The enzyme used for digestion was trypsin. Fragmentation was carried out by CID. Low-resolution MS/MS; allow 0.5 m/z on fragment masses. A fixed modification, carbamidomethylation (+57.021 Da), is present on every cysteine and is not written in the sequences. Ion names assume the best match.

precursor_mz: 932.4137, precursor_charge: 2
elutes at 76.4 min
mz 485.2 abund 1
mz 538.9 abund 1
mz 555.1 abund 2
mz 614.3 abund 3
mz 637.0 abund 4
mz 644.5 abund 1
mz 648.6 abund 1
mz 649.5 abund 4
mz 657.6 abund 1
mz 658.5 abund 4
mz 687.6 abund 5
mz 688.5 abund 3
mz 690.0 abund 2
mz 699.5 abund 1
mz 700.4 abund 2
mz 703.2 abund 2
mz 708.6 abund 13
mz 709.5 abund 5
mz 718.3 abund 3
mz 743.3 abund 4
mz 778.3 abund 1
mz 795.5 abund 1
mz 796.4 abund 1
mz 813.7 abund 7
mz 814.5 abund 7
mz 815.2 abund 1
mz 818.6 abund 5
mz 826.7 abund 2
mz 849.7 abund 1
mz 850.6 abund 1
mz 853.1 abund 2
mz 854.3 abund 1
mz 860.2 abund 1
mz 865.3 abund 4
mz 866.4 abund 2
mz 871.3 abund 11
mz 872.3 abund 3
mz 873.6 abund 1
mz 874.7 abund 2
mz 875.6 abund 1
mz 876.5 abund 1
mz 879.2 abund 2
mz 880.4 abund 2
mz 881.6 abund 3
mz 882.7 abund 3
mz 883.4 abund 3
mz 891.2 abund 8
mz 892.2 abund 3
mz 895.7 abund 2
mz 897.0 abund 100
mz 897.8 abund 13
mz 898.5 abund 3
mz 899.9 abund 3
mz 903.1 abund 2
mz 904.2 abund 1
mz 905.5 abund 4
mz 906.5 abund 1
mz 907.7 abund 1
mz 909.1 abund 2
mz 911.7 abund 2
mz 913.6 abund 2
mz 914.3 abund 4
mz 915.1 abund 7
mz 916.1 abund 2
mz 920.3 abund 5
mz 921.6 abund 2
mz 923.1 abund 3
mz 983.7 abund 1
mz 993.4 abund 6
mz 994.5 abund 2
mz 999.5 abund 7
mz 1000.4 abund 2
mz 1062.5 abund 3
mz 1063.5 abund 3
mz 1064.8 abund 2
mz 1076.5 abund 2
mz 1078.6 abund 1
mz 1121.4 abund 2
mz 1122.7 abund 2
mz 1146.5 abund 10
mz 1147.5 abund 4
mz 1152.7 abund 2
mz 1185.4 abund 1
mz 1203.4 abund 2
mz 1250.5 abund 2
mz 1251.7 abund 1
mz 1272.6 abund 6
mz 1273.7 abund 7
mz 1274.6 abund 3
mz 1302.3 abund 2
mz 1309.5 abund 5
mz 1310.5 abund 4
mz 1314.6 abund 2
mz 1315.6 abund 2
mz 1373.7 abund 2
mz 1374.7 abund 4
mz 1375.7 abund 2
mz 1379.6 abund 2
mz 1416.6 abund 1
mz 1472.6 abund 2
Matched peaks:
mz,ion
871.3,y7
1146.5,y9
999.5,y8
993.4,b7
1309.5,y10
1147.5,y9 isotope
743.3,y5
1310.5,y10 isotope
865.3,b6
718.3,b5
872.3,y7 isotope
614.3,y4
1250.5,b10
866.4,b6 isotope
994.5,b7 isotope
1000.4,y8 isotope
Suggested sequence: LDYYYFQGAEEYFR
Posterior probability: 0.99
Modified residues: none
Elemental formula: C90H114N18O26
Monoisotopic mass: 1862.8152 Da
Error: -1.2 ppm
Bond coverage: 6 of 13
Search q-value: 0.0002